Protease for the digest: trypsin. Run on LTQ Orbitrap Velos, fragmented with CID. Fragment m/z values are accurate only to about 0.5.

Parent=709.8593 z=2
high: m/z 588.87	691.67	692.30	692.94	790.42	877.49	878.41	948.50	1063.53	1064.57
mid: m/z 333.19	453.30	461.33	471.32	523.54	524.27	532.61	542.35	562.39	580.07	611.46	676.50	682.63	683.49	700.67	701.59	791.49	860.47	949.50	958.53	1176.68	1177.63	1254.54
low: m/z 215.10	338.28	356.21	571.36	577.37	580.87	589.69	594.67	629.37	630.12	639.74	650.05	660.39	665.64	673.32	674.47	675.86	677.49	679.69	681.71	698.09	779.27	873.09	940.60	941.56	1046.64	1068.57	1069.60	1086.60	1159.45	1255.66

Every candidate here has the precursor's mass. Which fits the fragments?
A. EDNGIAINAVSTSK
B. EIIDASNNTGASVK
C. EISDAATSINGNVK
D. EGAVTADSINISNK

(B)
The b and y ions that match come to 0 for A, 18 for B, 2 for C and 3 for D.

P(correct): 0.99
Peak labels: 333.19 = y3 | 461.33 = y5 | 562.39 = y6 | 676.50 = y7 | 790.42 = y8 | 877.49 = y9 | 948.50 = y10 | 1063.53 = y11 | 1176.68 = y12 | 588.87 = y12^2+ | 356.21 = b3 | 471.32 = b4 | 542.35 = b5 | 629.37 = b6 | 958.53 = b9 | 1086.60 = b11 | 860.47 = y9-17 | 338.28 = b3-18 | 453.30 = b4-18 | 524.27 = b5-18 | 611.46 = b6-18 | 940.60 = b9-18 | 1068.57 = b11-18 | 215.10 = a2 | 791.49 = y8 isotope | 878.41 = y9 isotope | 949.50 = y10 isotope | 1064.57 = y11 isotope | 1177.63 = y12 isotope